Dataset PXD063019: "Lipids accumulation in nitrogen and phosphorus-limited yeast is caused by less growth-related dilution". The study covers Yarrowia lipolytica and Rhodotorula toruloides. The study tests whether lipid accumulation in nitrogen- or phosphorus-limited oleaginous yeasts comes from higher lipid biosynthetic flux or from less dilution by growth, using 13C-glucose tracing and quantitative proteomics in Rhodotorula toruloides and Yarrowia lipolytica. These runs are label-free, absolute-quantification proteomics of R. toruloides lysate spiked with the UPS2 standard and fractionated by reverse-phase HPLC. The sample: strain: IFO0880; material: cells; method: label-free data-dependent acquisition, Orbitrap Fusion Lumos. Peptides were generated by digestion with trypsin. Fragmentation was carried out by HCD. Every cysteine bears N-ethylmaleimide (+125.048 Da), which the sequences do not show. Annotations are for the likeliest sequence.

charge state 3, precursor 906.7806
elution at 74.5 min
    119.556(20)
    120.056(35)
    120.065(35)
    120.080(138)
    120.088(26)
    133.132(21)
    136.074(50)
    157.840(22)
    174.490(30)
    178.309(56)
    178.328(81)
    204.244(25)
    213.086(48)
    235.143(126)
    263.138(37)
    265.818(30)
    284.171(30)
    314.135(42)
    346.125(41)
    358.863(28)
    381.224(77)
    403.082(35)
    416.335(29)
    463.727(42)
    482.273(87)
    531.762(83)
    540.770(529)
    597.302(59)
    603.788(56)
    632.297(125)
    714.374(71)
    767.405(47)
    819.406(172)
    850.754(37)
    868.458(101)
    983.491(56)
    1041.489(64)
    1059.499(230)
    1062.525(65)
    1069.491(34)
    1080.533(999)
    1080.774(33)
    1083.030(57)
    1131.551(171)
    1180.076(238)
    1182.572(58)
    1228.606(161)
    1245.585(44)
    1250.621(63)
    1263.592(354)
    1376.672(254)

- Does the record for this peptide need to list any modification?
  No, none to report.

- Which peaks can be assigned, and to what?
  y2 +HK = 284.17, y3 +P = 381.22, y4 +T = 482.27, y5 +D = 597.30, y7 +GL = 767.41, y8 +T = 868.46, y9 +D = 983.49, y10 +P = 1080.53, y10^2 = 540.77, y12 +GL = 1250.62, y20^2 = 1083.03, y21^2 +P = 1131.55, y22^2 +P = 1180.08, y23^2 +P = 1228.61, y23^3 = 819.41, b2 +YV = 263.14, y10-18 = 1062.53, y10-18^2 = 531.76, a2 = 235.14, internal PD = 213.09, internal PDT = 314.14, internal TED = 346.13, immonium F = 120.08, immonium Y = 136.07

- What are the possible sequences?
  - YVPPPPPVETEDFGLPDTGLDTPHK (confidence 0.99)